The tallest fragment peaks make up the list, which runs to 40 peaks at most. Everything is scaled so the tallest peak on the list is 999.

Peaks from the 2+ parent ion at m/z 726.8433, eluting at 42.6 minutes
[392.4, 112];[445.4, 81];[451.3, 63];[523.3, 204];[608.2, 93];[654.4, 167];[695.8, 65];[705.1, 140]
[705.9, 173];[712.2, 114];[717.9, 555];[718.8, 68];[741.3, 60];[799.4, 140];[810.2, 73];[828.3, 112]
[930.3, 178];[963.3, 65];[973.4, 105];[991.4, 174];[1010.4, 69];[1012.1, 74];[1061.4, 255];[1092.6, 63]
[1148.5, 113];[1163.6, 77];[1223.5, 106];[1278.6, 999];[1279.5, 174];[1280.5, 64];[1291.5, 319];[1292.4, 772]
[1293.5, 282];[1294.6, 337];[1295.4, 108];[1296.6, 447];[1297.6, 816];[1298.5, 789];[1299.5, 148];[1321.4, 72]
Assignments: 392.4 b(1)+, 523.3 b(2)+, 608.2 y(5)-NH3+, 654.4 b(3)+, 717.9 precursor-H2O++, 741.3 b(4)+, 799.4 y(7)+, 828.3 b(5)+, 930.3 y(8)+, 973.4 b(6)-H2O+, 991.4 b(6)+, 1061.4 y(9)+, 1092.6 b(7)+, 1163.6 b(8)+, 1278.6 b(9)+, 1279.5 b(9)+ iso1
Top candidate: (+304.21)-SMMSSYTADR - secure, 99%
Mods: a TMTpro tag on the N-terminus; Molecular formula: C53[13C]7H98N14[15N]2O21S2; Theoretical neutral mass: 1451.6709 Da; Precursor mass error: +0.8 ppm; Matched intensity: 39%; Bond coverage: 9 of 9; Source protein: Protein SON (SON, P18583); Protein positions: 1113-1122; Taxon: Homo sapiens; Precursor neutral mass: 1451.672 Da

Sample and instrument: Sample: Homo sapiens. Sample details: strain: neuroblastoma cell line expressing inducible ALK-BirA*; material: cells; extract: streptavidin pull-down of biotinylated proteins. Proteolytic enzyme: trypsin. Data were collected with CID fragmentation on Orbitrap Fusion Lumos. Fragment m/z values are accurate only to about 0.5.